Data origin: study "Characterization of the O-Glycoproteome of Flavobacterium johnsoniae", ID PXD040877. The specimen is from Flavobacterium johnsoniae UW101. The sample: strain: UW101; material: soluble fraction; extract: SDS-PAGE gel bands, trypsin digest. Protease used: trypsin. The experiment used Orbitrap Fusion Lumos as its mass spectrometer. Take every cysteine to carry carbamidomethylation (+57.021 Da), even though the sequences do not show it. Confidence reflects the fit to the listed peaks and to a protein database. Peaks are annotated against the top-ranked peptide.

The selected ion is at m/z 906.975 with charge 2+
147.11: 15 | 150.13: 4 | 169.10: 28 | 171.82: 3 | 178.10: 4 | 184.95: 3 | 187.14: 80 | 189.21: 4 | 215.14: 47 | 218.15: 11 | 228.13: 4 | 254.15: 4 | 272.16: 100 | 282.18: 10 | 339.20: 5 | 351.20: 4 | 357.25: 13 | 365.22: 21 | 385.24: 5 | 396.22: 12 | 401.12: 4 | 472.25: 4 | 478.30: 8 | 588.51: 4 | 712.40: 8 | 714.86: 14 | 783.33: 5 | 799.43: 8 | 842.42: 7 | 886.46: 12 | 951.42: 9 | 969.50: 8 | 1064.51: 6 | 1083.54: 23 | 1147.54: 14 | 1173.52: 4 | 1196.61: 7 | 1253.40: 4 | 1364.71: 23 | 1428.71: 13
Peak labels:
y(1) 147.11
y(2) 218.15
y(3) 365.22
y(4) 478.30
y(6) 712.40
y(7) 799.43
y(8) 886.46
y(10) 1147.54
y(13) 1428.71
y(13)(2+) 714.86
b(2) 215.14
b(3) 272.16
b(4) 385.24
y(9)-CH4SO 969.50
y(13)-CH4SO 1364.71
b(3)-H2O 254.15
b(11)-H2O 1083.54
a(2) 187.14
a(4) 357.25
int. PA 169.10
int. IN 228.13
int. LPA 282.18
int. GLPA 339.20
int. PAIN 396.22
Proposed peptides:
1) TIGLPAINM(+15.99)SSSFIFAK	99%
Modifications: oxidation on M9
Matched intensity: 86%
Organism: Flavobacterium johnsoniae
Precursor neutral mass: 1811.935 Da